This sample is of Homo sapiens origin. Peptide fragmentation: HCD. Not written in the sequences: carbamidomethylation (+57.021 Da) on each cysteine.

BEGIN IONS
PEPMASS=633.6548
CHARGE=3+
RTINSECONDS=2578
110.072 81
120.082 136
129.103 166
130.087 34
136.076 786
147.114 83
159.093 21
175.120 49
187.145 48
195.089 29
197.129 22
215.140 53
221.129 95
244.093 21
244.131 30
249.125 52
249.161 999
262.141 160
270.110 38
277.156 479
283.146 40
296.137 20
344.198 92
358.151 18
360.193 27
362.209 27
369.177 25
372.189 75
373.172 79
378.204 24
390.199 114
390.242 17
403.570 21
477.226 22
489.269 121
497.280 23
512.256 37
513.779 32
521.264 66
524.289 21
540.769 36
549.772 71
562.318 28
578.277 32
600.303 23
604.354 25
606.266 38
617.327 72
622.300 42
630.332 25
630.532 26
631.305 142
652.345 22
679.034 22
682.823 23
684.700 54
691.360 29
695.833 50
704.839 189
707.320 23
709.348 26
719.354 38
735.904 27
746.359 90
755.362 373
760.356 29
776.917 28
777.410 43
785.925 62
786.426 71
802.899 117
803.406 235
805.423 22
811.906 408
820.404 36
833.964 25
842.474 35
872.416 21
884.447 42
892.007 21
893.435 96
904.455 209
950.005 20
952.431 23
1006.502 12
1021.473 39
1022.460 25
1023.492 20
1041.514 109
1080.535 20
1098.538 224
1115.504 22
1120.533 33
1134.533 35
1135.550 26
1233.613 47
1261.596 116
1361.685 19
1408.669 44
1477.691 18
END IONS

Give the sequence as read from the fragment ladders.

With a charge of 3+, the precursor at m/z 633.6548 amounts to 1897.943 Da as a neutral molecule.

For the y series, read from the C-terminus and start from water plus a proton (19.018):
y1 147.114: +128.096 = K
y2 262.141: +115.027 = D
y3 390.199: +128.058 = Q
y4 489.269: +99.070 = V
y5 617.327: +128.058 = Q
y6 803.406: +186.079 = W
y7 904.455: +101.049 = T
y8 1041.514: +137.059 = H
y9 1098.538: +57.024 = G
y10 1261.596: +163.058 = Y
y11 1408.669: +147.073 = F
Between the last y ion and the whole peptide (MH+): 490.28 = a gap of unknown composition

b series, read from the N-terminus, starting from a proton (1.007):
b2 277.156: +276.149 = a gap that may be L/I + Y (this step gives no order)
b3 390.242: +113.086 = L/I

Joining the ladders at b 390.242 and y 1408.669: 101.05 = T

Partial sequence: [276.149 Da]LTFYGHTWQVQDK. L stands for leucine or isoleucine, which have the same mass.

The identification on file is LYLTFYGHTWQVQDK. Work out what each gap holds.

276.149: LY, 276.147 by calculation
The peptide's calculated mass is 1897.936 Da.

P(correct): 0.99
Peaks accounted for: 147.114 y1; 262.141 y2; 390.199 y3; 489.269 y4; 617.327 y5; 803.406 y6; 904.455 y7; 1041.514 y8; 521.264 y8++; 1098.538 y9; 549.772 y9++; 1261.596 y10; 631.305 y10++; 1408.669 y11; 704.839 y11++; 755.362 y12++; 811.906 y13++; 893.435 y14++; 277.156 b2; 390.242 b3; 129.103 y1-H2O; 130.087 y1-NH3; 244.131 y2-H2O; 372.189 y3-H2O; 373.172 y3-NH3; 600.303 y5-NH3; 512.256 y8-H2O++; 1080.535 y9-H2O; 540.769 y9-H2O++; 622.300 y10-H2O++; 695.833 y11-H2O++; 746.359 y12-H2O++; 802.899 y13-H2O++; 249.161 a2; 187.145 int(LT-CO); 195.089 int(GH); 197.129 int(LT-H2O); 215.140 int(LT); 221.129 int(TF-CO); 244.093 int(QD); 249.125 int(TF); 296.137 int(GHT); 344.198 int(LTF-H2O); 358.151 int(YGH); 360.193 int(YLT-H2O); 362.209 int(LTF); 378.204 int(YLT); 110.072 imm(H); 120.082 imm(F); 136.076 imm(Y); 159.093 imm(W)